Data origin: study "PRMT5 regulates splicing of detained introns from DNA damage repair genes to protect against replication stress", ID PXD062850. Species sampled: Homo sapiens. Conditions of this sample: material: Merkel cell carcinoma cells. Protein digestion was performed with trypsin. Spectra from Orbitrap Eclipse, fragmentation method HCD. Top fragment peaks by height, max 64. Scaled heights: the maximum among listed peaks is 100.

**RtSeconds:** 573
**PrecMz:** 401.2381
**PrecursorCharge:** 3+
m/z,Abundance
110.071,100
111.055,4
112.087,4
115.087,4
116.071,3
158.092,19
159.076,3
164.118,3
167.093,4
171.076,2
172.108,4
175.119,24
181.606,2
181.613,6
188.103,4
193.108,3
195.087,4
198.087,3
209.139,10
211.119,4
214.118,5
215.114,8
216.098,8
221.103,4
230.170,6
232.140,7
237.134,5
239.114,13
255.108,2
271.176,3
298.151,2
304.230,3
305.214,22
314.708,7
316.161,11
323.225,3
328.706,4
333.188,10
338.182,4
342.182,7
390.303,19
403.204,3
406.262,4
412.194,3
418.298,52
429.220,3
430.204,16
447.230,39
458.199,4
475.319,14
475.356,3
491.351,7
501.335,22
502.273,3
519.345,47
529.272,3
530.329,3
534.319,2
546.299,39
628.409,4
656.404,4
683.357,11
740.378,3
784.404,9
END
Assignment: [TMTpro]-LTHVNTGR (confident, 99%)
Mods: a TMTpro tag on the N-terminus; Molecular formula: C45[13C]7H89N15[15N]2O15; Calculated mass: 1200.6900 Da; Explained intensity: 84%; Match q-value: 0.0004
Fragment matches: y1 (175.119); y2 (232.140); y3 (333.188); y4 (447.230); y5 (546.299); y6 (683.357); y6++ (342.182); y7 (784.404); b1 (418.298); b2 (519.345); b3 (656.404); b3++ (328.706); y1-NH3 (158.092); y2-NH3 (215.114); y3-NH3 (316.161); y4-H2O (429.220); y4-NH3 (430.204); y5-NH3 (529.272); b2-H2O (501.335); a1 (390.303); a2 (491.351); a3 (628.409); int TG (159.076); int NT-CO (188.103); int NT-H2O (198.087); int HV-CO (209.139); int TH-CO (211.119); int VN (214.118); int NT (216.098); int TH-H2O (221.103); int HV (237.134); int TH (239.114); int THV (338.182); imm(H) (110.071); imm(R-NH3) (112.087); intact tag (305.214)